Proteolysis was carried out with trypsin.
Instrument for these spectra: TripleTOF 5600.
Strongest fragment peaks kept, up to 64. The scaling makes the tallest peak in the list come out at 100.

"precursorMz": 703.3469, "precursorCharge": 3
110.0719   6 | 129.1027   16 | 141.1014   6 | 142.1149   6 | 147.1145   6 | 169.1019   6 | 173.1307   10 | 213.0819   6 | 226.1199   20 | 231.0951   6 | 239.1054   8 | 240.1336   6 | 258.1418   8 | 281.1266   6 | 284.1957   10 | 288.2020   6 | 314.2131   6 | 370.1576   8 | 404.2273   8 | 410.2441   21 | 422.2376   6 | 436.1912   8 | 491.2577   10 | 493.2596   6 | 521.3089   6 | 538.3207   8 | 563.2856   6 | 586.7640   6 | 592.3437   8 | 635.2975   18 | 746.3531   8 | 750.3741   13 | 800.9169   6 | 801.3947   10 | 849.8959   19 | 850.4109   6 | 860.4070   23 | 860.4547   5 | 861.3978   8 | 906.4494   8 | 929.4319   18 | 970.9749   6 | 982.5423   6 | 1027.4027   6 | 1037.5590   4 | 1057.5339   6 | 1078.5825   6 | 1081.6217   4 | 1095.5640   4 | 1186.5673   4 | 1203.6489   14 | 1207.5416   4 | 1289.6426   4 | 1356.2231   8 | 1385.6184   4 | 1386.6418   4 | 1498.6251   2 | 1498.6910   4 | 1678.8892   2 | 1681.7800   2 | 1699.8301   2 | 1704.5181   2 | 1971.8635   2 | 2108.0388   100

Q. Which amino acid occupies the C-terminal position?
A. Lysine, written K.

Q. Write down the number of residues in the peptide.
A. The peptide is 19 residues long.

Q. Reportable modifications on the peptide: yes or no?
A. Yes. Modification list: phosphorylation on S11.

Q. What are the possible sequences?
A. APQITVITEKS(+79.97)PQGSSQEK
Estimated confidence: 0.99

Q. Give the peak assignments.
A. 129.1027 [y1-H2O] | 141.1014 [a2] | 147.1145 [y1] | 258.1418 [y2-H2O] | 281.1266 [y5-NH3 2+] | 410.2441 [b4] | 592.3437 [b6-H2O] | 635.2975 [y6] | 750.3741 [y14-H3PO4 2+] | 800.9169 [y15-H3PO4 2+] | 849.8959 [y15 2+] | 860.4070 [y8] | 906.4494 [y16 2+] | 929.4319 [y9-H3PO4] | 1027.4027 [y9] | 1057.5339 [y10-H3PO4] | 1081.6217 [b10] | 1186.5673 [y11-H3PO4] | 1385.6184 [y12] | 1498.6910 [y13] | 1681.7800 [y15-NH3] | 2108.0388 [precursor]

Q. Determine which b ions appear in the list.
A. b4 and b10.